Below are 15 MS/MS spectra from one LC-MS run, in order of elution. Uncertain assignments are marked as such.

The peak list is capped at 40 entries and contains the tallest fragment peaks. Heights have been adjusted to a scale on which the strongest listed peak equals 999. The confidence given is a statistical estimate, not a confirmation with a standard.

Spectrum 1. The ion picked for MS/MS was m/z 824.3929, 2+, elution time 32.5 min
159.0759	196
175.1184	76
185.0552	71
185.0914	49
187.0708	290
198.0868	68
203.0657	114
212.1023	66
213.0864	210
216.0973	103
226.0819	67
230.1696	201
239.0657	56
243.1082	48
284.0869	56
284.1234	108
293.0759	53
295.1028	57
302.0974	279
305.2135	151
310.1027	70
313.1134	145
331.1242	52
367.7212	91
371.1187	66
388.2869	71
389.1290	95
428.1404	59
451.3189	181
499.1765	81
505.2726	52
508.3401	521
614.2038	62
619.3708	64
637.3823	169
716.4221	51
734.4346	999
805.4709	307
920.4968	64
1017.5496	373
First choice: DADSQNPDAPEGK(+304.21)
Conf.: 99%
Modifications: a TMTpro tag on K13; Bond coverage: 10 of 12
Fragment annotation: 734.4346: y4; 508.3401: y2; 1017.5496: y7; 805.4709: y5; 187.0708: b2; 302.0974: b3; 213.0864: int PD; 159.0759: a2; 451.3189: y1; 637.3823: y3; 305.2135: intact tag; 313.1134: int DSQ-H2O; 203.0657: int DS; 284.1234: int PDA; 216.0973: int SQ; 389.1290: b4; 499.1765: b5-H2O; 185.0552: int DS-H2O; 198.0868: int SQ-H2O; 371.1187: b4-H2O; 212.1023: int NP; 619.3708: y3-H2O; 920.4968: y6; 614.2038: b6-NH3; 284.0869: b3-H2O; 331.1242: int DSQ; 716.4221: y4-H2O; 185.0914: int PD-CO; 243.1082: int QN

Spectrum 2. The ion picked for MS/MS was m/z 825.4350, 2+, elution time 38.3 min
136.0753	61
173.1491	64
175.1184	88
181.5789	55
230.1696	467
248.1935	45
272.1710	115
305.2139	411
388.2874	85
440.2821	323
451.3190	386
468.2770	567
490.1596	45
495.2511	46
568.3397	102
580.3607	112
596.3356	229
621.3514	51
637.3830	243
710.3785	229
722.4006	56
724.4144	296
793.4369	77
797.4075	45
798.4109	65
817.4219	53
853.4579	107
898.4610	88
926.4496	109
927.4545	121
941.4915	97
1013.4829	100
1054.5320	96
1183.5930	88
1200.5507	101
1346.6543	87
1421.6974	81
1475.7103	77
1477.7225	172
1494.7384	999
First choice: (+304.21)-YQNSESGEK(+304.21)
Conf.: 99%
Modifications: a TMTpro tag on the N-terminus and a TMTpro tag on K9; Bond coverage: 8 of 8; Peptide ends: one end was not made by the enzyme
Fragment annotation: 468.2770: b1; 305.2139: intact tag; 451.3190: y1; 440.2821: a1; 724.4144: y4; 637.3830: y3; 596.3356: b2; 710.3785: b3; 927.4545: b5 M+1; 580.3607: y2; 926.4496: b5; 853.4579: y5; 568.3397: a2; 1013.4829: b6; 1054.5320: y7; 898.4610: a5; 136.0753: immonium Y; 797.4075: b4

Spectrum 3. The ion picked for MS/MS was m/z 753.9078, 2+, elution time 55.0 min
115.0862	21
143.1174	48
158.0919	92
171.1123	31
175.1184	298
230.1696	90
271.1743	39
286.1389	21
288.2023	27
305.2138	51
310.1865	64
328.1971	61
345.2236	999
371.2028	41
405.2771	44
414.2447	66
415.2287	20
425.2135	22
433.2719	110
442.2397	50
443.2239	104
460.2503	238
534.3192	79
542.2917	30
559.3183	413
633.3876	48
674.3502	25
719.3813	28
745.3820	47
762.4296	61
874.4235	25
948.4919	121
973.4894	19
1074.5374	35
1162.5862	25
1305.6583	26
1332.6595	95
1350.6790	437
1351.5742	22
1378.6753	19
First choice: (+304.21)-QTVEADVN(+0.98)GLR
Conf.: 99%
Modifications: a TMTpro tag on the N-terminus and deamidation on N8; Bond coverage: 10 of 10
Fragment annotation: 345.2236: y3; 559.3183: y5; 175.1184: y1; 460.2503: y4; 948.4919: b6; 433.2719: b1; 443.2239: y4-NH3; 158.0919: y1-NH3; 534.3192: b2; 762.4296: b4; 328.1971: y3-NH3; 305.2138: intact tag; 442.2397: y4-H2O; 143.1174: int GL-CO; 633.3876: b3; 745.3820: y7; 405.2771: a1; 271.1743: y2-NH3; 1074.5374: y10; 171.1123: int GL; 542.2917: y5-NH3; 288.2023: y2; 674.3502: y6; 874.4235: y8; 1162.5862: b8; 286.1389: int ADV; 973.4894: y9

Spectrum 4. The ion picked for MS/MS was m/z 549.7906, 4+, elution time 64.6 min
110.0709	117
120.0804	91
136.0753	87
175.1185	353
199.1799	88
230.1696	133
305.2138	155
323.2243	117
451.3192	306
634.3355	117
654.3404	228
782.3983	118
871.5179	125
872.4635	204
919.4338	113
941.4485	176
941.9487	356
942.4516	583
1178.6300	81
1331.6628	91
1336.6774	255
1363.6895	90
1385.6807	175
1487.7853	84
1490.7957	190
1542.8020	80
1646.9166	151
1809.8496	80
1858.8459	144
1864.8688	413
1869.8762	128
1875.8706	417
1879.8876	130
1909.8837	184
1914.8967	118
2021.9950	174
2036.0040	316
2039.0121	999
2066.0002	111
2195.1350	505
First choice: none found

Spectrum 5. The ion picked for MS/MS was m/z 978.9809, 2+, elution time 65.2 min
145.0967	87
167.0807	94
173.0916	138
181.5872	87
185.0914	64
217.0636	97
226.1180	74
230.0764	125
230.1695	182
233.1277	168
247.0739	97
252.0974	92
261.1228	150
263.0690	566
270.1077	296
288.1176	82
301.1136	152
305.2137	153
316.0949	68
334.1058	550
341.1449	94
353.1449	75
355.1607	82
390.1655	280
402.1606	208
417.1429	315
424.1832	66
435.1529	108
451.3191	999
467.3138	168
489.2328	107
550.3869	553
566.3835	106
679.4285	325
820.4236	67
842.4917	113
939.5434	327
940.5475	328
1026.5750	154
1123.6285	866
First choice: M(+15.99)DATANDVPSPYEVK(+304.21)
Conf.: 99%
Modifications: oxidation on M1 and a TMTpro tag on K15; Bond coverage: 10 of 14
Fragment annotation: 451.3191: y1; 1123.6285: y7; 263.0690: b2; 550.3869: y2; 334.1058: b3; 940.5475: y5 M+1; 939.5434: y5; 679.4285: y3; 417.1429: b4-H2O; 270.1077: b3-CH4SO; 390.1655: int PYE; 402.1606: int TAND; 233.1277: int PY-CO; 1026.5750: y6; 305.2137: intact tag; 301.1136: int AND; 261.1228: int PY; 173.0916: int AT; 230.0764: int ND; 842.4917: y4; 435.1529: b4; 489.2328: int PYEV; 167.0807: int PS-H2O; 145.0967: int AT-CO; 288.1176: int DAT; 316.0949: b3-H2O; 185.0914: int PS

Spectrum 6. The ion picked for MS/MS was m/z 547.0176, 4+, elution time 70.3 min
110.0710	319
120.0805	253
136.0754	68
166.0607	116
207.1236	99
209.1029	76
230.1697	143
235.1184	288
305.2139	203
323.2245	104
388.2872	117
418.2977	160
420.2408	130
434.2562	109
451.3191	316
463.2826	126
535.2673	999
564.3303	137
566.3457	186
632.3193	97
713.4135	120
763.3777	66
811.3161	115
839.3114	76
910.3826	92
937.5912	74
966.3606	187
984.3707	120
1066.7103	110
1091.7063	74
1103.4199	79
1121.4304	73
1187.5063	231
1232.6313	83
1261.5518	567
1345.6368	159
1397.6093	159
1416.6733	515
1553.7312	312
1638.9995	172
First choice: not identified

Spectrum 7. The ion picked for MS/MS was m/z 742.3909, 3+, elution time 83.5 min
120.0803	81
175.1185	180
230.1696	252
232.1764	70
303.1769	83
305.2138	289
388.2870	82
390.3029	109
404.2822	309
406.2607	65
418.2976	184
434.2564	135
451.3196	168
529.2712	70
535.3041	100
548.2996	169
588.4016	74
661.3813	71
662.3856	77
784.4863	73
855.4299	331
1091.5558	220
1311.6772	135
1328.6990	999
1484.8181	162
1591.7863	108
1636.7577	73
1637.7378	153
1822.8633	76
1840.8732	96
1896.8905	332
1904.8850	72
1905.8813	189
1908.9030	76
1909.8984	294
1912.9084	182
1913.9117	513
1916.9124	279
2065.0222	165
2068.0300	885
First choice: (+304.21)-ETVSEESNVLC(+57.02)LSK(+304.21) + a sodium ion in place of a proton (+21.982 Da) (site open)
Conf.: 40%
Fragment annotation: 305.2138: intact tag; 451.3196: y1; 434.2564: b1; 1591.7863: y11; 535.3041: b2; 406.2607: a1

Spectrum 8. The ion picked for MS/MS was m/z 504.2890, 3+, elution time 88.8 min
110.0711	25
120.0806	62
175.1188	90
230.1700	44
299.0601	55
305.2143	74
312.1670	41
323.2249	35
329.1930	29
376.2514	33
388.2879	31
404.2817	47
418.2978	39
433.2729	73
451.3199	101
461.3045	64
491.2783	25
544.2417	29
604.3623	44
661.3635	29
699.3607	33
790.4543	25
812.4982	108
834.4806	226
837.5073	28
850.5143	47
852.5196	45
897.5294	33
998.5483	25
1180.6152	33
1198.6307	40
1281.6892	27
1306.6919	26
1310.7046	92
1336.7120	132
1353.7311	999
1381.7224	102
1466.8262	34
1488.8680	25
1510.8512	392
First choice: (+304.21)-SGIDILVGTPGR + a sodium ion in place of a proton (+21.982 Da) (site open)
Conf.: 30%
Fragment annotation: 1510.8512: p; 812.4982: y8; 175.1188: y1; 305.2143: intact tag; 312.1670: y3-NH3; 699.3607: b4; 329.1930: y3

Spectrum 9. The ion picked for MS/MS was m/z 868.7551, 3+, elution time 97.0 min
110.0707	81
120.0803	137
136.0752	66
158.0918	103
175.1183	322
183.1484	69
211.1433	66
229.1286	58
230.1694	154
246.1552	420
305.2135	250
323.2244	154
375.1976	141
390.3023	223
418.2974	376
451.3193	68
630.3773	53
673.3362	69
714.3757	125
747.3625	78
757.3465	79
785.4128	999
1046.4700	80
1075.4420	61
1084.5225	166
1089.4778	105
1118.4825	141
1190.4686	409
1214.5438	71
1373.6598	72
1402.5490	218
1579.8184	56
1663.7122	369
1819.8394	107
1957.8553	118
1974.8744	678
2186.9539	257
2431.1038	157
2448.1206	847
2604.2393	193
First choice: none found

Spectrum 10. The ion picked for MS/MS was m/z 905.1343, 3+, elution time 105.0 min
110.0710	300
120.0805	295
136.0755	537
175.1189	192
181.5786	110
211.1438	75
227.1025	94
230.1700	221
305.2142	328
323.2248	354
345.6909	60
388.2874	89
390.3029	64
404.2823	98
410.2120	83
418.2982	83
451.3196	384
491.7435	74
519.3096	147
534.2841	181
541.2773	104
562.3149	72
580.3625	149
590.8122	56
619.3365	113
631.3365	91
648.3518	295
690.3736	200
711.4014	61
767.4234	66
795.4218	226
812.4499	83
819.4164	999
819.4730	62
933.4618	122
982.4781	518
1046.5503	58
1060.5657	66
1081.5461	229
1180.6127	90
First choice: (+304.21)-GEAGAEYVVESTGVFTTMEK(+304.21)
Conf.: 99%
Modifications: a TMTpro tag on the N-terminus and a TMTpro tag on K20; Bond coverage: 12 of 19; Peptide ends: one end was not made by the enzyme
Fragment annotation: 819.4164: b6; 136.0755: immonium Y; 982.4781: b7; 451.3196: y1; 305.2142: intact tag; 120.0805: immonium F; 1081.5461: b8; 795.4218: y4-NH3; 690.3736: b5; 580.3625: y2; 619.3365: b4; 1180.6127: b9; 812.4499: y4; 562.3149: b3; 1060.5657: y6; 711.4014: y3

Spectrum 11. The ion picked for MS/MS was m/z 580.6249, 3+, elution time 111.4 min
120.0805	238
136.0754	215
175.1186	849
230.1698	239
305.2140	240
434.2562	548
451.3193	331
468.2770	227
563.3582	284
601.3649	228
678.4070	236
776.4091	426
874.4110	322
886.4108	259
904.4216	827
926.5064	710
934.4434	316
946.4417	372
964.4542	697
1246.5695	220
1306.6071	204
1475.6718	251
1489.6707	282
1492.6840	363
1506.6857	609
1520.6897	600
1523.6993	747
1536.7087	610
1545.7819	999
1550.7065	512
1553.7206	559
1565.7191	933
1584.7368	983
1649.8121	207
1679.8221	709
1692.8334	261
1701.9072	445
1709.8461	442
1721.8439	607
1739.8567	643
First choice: unassigned

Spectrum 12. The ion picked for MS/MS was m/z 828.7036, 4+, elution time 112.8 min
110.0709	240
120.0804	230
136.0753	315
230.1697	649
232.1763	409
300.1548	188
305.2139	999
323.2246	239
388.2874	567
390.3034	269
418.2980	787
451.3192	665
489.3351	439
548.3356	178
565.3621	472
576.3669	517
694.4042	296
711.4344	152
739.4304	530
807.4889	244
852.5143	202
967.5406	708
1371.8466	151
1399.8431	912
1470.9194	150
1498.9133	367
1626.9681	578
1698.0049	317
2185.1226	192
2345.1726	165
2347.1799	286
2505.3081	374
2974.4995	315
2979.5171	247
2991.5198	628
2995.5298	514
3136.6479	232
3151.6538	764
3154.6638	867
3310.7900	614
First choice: (+304.21)-LASYLDK(+304.21)VQALEEANNDLENK(+304.21) with a sodium ion in place of a proton (+21.982 Da); the site is not settled
Conf.: 90%
Fragment annotation: 305.2139: intact tag; 1399.8431: b7; 418.2980: b1; 967.5406: b6; 451.3192: y1; 1626.9681: b9; 739.4304: b4; 576.3669: b3; 565.3621: y2; 489.3351: b2; 2505.3081: b17; 1498.9133: b8; 1698.0049: b10; 136.0753: immonium Y; 694.4042: y3; 390.3034: a1; 807.4889: y4; 852.5143: b5; 548.3356: y2-NH3; 711.4344: a4; 1371.8466: a7; 1470.9194: a8

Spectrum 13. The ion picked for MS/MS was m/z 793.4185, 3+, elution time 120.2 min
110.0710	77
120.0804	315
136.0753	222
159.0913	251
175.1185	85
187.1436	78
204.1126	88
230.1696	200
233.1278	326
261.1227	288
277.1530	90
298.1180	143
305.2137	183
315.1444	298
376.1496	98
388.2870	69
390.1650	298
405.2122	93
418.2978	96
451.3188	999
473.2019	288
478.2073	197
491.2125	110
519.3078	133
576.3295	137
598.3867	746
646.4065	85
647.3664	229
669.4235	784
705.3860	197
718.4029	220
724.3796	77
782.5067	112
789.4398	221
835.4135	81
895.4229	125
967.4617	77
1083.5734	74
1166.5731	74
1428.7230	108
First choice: WQYLLMAAEPYETIAFK(+304.21)
Conf.: 90%
Modifications: a TMTpro tag on K17; Bond coverage: 7 of 16
Fragment annotation: 451.3188: y1; 669.4235: y3; 598.3867: y2; 233.1278: int PY-CO; 120.0804: immonium F; 315.1444: b2; 390.1650: int EPY; 261.1227: int PY; 159.0913: immonium W; 136.0753: immonium Y; 478.2073: b3; 305.2137: intact tag; 298.1180: b2-NH3; 782.5067: y4; 491.2125: int PYET; 405.2122: int QYL; 277.1530: int YL; 835.4135: b6

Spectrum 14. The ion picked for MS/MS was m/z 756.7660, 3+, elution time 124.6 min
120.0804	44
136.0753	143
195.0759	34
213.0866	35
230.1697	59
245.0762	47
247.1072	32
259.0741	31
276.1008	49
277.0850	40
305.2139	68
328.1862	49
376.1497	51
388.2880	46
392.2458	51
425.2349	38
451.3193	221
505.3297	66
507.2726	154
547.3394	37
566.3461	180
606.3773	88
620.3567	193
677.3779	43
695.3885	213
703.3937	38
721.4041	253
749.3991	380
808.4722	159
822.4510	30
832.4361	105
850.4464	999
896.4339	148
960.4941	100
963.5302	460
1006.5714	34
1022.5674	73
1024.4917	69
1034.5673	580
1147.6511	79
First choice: (+304.21)-SLTDELALVDVLEDK(+304.21)
Conf.: 75%
Fragment annotation: 850.4464: b5; 1034.5673: b7; 963.5302: b6; 721.4041: b4; 451.3193: y1; 695.3885: y3; 566.3461: y2; 808.4722: y4; 832.4361: b5-H2O; 606.3773: b3; 1147.6511: b8; 1022.5674: y6; 305.2139: intact tag; 505.3297: b2; 392.2458: b1; 328.1862: int LVD; 245.0762: int DE; 677.3779: y3-H2O; 703.3937: b4-H2O; 1006.5714: a7; 822.4510: a5

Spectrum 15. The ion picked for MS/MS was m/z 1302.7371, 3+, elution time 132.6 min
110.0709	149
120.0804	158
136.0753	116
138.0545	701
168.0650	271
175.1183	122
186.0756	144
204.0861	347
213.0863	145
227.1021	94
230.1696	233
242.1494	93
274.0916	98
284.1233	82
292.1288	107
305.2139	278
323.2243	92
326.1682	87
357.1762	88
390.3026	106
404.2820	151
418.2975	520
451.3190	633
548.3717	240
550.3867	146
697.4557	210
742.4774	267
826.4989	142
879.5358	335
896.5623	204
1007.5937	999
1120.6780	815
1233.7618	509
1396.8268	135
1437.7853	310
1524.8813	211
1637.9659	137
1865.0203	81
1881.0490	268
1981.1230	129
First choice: (+304.21)-LPINHQIIYQLQDVFNLLPDASLQEFVK(+304.21) as its M+2 isotope
Conf.: 98%
Modifications: a TMTpro tag on the N-terminus and a TMTpro tag on K28; Bond coverage: 15 of 27
Fragment annotation: 1007.5937: b6; 1120.6780: b7; 451.3190: y1; 418.2975: b1; 1233.7618: b8; 879.5358: b5; 1437.7853: y10; 305.2139: intact tag; 1881.0490: b13; 742.4774: b4; 1524.8813: b10; 697.4557: y3; 120.0804: immonium F; 110.0709: immonium H; 550.3867: y2; 213.0863: int PD; 826.4989: y4; 1637.9659: b11; 1396.8268: b9; 136.0753: immonium Y; 292.1288: int YQ; 390.3026: a1; 242.1494: int QI; 357.1762: int LQD; 326.1682: int LPD; 284.1233: int PDA

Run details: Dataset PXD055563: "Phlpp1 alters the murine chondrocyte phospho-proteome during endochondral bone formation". Organism: Mus musculus. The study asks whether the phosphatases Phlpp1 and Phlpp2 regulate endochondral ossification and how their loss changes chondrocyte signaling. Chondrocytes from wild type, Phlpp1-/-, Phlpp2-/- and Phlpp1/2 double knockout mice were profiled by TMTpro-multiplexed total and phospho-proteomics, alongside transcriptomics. Sample details: material: chondrocytes; extract: total protein (unenriched); fraction: 10. Proteolytic enzyme: trypsin. MS instrument: Orbitrap Fusion Lumos.